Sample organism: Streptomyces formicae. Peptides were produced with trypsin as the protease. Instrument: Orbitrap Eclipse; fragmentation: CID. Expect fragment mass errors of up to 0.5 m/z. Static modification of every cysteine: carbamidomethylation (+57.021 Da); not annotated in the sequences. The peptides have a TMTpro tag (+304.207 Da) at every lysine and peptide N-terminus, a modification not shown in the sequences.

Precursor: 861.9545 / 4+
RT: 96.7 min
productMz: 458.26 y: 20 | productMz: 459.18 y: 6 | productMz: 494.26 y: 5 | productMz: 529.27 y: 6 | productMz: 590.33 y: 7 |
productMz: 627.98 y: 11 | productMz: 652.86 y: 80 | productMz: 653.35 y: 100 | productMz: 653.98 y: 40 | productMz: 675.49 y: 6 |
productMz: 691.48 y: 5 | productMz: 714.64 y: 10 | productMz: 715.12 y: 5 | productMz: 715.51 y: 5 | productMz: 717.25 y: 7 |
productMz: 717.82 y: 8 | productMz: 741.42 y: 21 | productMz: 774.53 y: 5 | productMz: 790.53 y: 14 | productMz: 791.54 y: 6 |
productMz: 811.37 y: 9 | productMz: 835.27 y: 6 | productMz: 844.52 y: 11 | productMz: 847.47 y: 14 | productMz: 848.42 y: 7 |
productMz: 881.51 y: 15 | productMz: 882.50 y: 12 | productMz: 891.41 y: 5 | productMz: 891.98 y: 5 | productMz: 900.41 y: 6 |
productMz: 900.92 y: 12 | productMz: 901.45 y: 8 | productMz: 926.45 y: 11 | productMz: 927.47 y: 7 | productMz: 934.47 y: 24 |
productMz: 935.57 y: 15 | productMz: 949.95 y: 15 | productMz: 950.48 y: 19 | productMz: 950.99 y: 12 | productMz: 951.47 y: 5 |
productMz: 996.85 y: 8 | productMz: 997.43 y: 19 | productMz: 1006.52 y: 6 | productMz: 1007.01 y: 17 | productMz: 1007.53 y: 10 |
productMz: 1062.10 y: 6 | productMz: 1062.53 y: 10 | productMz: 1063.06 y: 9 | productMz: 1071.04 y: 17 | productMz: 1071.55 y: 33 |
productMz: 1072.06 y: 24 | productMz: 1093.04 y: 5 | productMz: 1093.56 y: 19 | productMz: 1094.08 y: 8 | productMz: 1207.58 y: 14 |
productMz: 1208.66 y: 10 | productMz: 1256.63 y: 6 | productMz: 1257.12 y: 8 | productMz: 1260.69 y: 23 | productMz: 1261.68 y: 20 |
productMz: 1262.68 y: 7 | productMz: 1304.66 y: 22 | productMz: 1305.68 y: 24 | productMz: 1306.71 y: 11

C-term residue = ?
Arginine, symbol R.

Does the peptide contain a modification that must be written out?
No.

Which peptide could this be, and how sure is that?
1. WVTVGSPTQPDVDIVLEPPLADPNAAPADR [0.99]

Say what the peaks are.
652.86 = y13(2+); 1071.55 = b17(2+); 934.47 = b6; 1260.69 = b9; 1304.66 = y13; 458.26 = y4; 1261.68 = b9 iso1; 997.43 = y10; 950.48 = b15(2+); 1007.01 = b16(2+); 935.57 = b6 iso1; 790.53 = b4; 847.47 = b5; 1207.58 = y12; 926.45 = y9; 1208.66 = y12 iso1; 811.37 = y8; 590.33 = b2; 848.42 = b5 iso1; 927.47 = y9 iso1; 717.25 = y14(2+); 1256.63 = y24(2+); 1062.10 = b17-18(2+); 459.18 = y4 iso1; 791.54 = b4 iso1; 529.27 = y5; 691.48 = b3; 1093.04 = y21(2+)

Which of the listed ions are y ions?
y4, y5, y8, y9, y10, y12, y13, y14, y21 and y24.

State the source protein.
Putative lyase (KY5_0720c, A0A291Q2K5), residues 84 to 113.

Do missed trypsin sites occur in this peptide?
Zero missed sites.